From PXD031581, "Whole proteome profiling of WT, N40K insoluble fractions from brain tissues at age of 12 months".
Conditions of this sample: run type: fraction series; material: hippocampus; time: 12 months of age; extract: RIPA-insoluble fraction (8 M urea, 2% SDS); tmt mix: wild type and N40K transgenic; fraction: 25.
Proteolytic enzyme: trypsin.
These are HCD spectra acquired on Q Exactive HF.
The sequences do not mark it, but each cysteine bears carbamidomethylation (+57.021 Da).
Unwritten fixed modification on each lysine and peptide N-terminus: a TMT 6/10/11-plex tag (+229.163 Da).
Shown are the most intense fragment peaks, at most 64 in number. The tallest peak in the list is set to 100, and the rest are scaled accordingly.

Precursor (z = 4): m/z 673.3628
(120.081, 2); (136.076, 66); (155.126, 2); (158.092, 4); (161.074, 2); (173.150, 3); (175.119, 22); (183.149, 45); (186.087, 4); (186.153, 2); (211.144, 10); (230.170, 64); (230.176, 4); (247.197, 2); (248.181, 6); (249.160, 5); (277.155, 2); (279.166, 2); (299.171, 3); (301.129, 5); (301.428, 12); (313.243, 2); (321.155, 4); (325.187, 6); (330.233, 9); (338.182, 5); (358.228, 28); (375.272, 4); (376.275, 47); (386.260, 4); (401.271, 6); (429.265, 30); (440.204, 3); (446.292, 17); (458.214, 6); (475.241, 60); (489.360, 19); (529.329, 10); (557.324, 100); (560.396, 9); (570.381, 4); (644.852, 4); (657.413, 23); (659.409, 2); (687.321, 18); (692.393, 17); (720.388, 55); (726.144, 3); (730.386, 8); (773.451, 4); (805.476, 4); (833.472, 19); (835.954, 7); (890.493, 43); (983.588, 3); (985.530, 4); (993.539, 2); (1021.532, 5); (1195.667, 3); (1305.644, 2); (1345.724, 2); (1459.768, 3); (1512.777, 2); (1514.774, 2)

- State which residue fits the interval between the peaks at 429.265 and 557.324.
  Peak-to-peak difference 128.059; matches glutamine (Q), residue mass 128.059.

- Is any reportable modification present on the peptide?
  Negative.

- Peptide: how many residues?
  The peptide has 19 residues.

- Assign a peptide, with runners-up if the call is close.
  QAQYLGMPINGPFKPDHYR
How sure: almost certain

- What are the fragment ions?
  120.081 F immonium
136.076 Y immonium
158.092 y1-NH3+
175.119 y1+
183.149 internal-PI-CO
211.144 internal-PI
230.170 intact tag
249.160 internal-YL-CO
277.155 internal-YL
301.129 internal-HY
321.155 y2-NH3+
325.187 internal-PIN
330.233 a1+
338.182 y2+
358.228 b1+
401.271 a2+
429.265 b2+
458.214 y3-NH3+
475.241 y3+
529.329 a3+
557.324 b3+
644.852 y8++
659.409 internal-GPFK
687.321 y5+
692.393 a4+
720.388 b4+
730.386 y10++
805.476 a5+
833.472 b5+
890.493 b6+
993.539 a7+
1021.532 b7+
1345.724 b10+
1459.768 y10+

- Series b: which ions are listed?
  b1, b2, b3, b4, b5, b6, b7 and b10.

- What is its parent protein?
  Adenosylhomocysteinase (Ahcy, P50247), residues 413 to 431; number of other genes with the same peptide: 2.